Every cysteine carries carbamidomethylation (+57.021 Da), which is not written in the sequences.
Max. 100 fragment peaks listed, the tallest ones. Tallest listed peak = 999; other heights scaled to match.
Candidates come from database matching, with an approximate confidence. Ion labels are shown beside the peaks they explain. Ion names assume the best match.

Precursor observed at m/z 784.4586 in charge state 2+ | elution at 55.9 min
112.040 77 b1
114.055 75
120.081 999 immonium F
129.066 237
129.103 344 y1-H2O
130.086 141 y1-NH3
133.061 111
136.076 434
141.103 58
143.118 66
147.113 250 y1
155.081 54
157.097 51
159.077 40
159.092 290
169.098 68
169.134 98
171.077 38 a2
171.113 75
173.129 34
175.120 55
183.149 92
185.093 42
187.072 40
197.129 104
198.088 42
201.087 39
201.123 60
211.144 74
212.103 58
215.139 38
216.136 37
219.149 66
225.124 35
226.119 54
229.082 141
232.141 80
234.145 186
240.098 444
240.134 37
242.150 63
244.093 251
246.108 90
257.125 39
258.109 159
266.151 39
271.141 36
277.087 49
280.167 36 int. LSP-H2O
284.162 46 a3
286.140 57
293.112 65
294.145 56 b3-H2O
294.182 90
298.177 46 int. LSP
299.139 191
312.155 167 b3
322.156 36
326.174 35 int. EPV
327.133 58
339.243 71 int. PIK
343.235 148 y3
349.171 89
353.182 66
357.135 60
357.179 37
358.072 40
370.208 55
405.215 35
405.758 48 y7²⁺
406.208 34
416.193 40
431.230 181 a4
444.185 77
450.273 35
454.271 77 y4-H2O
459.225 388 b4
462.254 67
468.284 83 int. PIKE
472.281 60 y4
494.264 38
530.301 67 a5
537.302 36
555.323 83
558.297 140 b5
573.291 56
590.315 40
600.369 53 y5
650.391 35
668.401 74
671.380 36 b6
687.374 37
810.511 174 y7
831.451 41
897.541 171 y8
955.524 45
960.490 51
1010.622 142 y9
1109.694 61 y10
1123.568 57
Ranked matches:
- [Gln->pyro-Glu]-QSLFVLSPIKEPVK | 99%
Mods: cyclisation to pyroglutamate on the N-terminus | Molecular formula: C75H122N16O20 | Calculated mass: 1566.9021 Da | Precursor error: +0.3 ppm | Explained intensity: 41% | Cleavages seen: 10 of 13 | Species: Felis catus | Precursor neutral mass: 1566.903 Da | Residues the ladder does not order: S2-L3, P8-I9, P12-V13

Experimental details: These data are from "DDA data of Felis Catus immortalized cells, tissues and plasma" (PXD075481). Derived from Felis catus. Recorded for this sample: material: brain tissue; health: healthy. Digestion protease: trypsin. How were the spectra acquired? On Q Exactive HF, using HCD.